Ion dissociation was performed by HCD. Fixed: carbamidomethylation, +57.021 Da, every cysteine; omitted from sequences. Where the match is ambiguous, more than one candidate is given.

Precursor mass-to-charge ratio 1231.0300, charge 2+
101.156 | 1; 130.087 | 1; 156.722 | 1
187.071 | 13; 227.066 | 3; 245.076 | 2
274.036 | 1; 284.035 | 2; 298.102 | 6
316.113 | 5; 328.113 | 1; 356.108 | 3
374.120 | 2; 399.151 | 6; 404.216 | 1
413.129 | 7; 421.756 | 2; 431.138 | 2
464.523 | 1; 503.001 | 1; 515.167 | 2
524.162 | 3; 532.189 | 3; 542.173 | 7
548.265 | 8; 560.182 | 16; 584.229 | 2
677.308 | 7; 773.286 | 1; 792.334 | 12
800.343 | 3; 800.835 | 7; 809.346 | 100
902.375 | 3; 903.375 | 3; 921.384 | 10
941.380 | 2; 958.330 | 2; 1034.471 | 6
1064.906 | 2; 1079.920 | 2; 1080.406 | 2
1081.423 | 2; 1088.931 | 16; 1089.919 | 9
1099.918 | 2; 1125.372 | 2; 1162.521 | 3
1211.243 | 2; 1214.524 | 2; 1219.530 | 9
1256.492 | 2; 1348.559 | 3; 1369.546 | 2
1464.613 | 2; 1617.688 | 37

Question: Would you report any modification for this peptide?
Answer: No, none to report.

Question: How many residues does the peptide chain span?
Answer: It has 22 residues.

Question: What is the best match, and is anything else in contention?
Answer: KREDEGEPGDEGQLEDEGSQEK
Confidence: confident

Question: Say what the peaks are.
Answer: 809.346 (y15^2); 1617.688 (y15); 1088.931 (y20^2); 187.071 (int(EG)); 792.334 (y7); 921.384 (y8); 1219.530 (y11); 548.265 (y5); 677.308 (y6); 800.835 (y15-NH3^2); 1034.471 (y9); 399.151 (int(EPGD)); 298.102 (int(EGE-H2O)); 316.113 (int(EGE)); 356.108 (int(EDE-H2O)); 1162.521 (y10); 800.343 (y15-H2O^2); 903.375 (y8-H2O); 902.375 (y17^2); 227.066 (int(ED-H2O)); 1080.406 (y20-NH3^2); 374.120 (int(EDE)); 584.229 (int(PGDEGQ)); 245.076 (int(ED)); 1079.920 (y20-H2O^2); 431.138 (int(EDEG)); 404.216 (y3); 130.087 (y1-NH3)